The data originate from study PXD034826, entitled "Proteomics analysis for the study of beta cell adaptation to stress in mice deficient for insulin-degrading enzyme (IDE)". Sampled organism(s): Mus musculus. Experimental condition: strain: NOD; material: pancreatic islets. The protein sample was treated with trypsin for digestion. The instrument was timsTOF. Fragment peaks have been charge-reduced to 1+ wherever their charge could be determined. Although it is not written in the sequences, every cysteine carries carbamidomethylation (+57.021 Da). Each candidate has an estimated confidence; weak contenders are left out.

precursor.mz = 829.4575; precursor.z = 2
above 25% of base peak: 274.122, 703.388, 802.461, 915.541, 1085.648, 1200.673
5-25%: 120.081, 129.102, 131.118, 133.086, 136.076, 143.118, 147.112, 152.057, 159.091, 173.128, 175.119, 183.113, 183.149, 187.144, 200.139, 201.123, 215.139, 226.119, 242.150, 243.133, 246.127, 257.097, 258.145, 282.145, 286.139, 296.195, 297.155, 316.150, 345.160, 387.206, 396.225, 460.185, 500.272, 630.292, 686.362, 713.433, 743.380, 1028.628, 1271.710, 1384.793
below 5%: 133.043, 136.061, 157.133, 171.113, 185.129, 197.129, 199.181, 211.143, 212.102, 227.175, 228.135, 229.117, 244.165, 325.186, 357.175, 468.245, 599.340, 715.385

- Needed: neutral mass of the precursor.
  (m/z − 1.00728) × 2 = 1656.900 Da.

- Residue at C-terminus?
  Arginine [R].

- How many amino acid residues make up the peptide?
  The peptide is 16 residues long.

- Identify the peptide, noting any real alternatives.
  LCLADGILVPGGFGIR
Certainty: near certain, 99%

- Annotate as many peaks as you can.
  y7 (703.388) | y9 (915.541) | b2 (274.122) | y8 (802.461) | y12 (1200.673) | y11 (1085.648) | imm. F (120.081) | y13 (1271.710) | b3 (387.206) | a2 (246.127) | y14 (1384.793) | internal GI-CO (143.118) | y1 (175.119) | internal CLAD (460.185) | y7-NH3 (686.362) | b7 (743.380) | internal CLA (345.160) | b6 (630.292) | y10 (1028.628) | internal DGI (286.139) | internal VP (197.129) | internal LA-CO (157.133) | internal LADG (357.175) | internal IL-CO (199.181) | internal LA (185.129) | internal GI (171.113) | internal PGG (212.102) | imm. C(cam) (133.043) | internal IL (227.175) | a7 (715.385)

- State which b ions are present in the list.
  b2, b3, b6 and b7.

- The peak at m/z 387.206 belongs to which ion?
  The identity of the m/z 387.206 peak is b3: the first 3 residues (LCL), charge 1+.

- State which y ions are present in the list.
  y1, y7, y8, y9, y10, y11, y12, y13 and y14.

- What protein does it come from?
  CTP synthase 2 (Ctps2, P70303), residues 361 to 376.